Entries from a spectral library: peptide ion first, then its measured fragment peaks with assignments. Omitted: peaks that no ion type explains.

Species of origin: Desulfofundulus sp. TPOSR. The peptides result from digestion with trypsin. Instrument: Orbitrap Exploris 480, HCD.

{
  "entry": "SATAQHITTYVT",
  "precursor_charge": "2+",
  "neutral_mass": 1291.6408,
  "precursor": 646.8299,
  "mass_to_charge": [102.056, 110.072, 120.066, 131.082, 136.076, 159.077, 201.125, 215.140, 219.135, 235.146, 237.124, 263.141, 265.121, 364.189, 396.710, 447.232, 456.233, 596.283, 709.363, 792.414, 810.425, 893.453, 911.455, 1056.520, 1074.524, 1173.594],
  "RelativeIntensity": [88, 164, 399, 89, 1000, 106, 129, 63, 232, 106, 54, 91, 94, 64, 67, 151, 82, 305, 390, 110, 177, 604, 390, 564, 433, 75],
  "annotation": ["y1-18", "immonium H", "y1", "a2", "immonium Y", "b2", "y2-18", "int IT", "y2", "int YV-28", "int TY-28", "int YV", "int TY", "y3-18", "b8-18(2+)", "b9-18(2+)", "b9(2+)", "b6", "b7", "b8-18", "b8", "b9-18", "b9", "b10-18", "b10", "b11"]
}
Match confidence: almost certain

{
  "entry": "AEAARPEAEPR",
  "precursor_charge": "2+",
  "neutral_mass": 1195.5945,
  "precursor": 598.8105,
  "mass_to_charge": [112.088, 157.109, 173.093, 175.120, 201.088, 255.147, 272.173, 343.158, 472.250, 498.766, 578.295, 590.295, 697.360, 698.351, 725.357, 796.394, 837.415, 897.449, 908.464, 925.443, 979.490, 1022.490],
  "RelativeIntensity": [29, 19, 42, 125, 63, 102, 1000, 19, 90, 230, 20, 62, 20, 171, 131, 39, 22, 225, 36, 940, 38, 25],
  "annotation": ["immonium R-17", "y1-18", "a2", "y1", "b2", "y2-17", "y2", "b4", "y4", "y9(2+)", "b6-18", "precursor-17(2+)", "a7", "y6", "b7", "b8", "y7-17", "a9", "y8-17", "b9", "y9-17", "b10"]
}
Match confidence: almost certain